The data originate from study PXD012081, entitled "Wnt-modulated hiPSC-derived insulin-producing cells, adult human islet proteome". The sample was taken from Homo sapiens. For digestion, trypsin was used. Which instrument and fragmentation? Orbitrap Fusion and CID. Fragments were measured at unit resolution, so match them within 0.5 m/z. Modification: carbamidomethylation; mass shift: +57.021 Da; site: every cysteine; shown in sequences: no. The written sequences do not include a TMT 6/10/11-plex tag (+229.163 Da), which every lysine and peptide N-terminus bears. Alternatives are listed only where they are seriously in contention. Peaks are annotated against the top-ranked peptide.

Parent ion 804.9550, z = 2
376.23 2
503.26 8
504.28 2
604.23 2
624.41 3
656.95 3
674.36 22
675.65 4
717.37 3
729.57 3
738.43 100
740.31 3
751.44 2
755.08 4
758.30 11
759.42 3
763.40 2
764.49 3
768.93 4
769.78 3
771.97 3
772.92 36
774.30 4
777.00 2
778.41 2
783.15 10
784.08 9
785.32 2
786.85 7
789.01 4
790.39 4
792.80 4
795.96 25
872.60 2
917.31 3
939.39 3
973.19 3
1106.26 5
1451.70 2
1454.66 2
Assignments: y1 (376.23), y7^2 (503.26), b5 (778.41), b4-NH3 (674.36), precursor-H2O^2 (795.96)
Proposed peptides: {"M(+15.99)QVSSLNEVK": "50%", "TADNFNDILK": "5%"}
Neutral mass: 1607.895 Da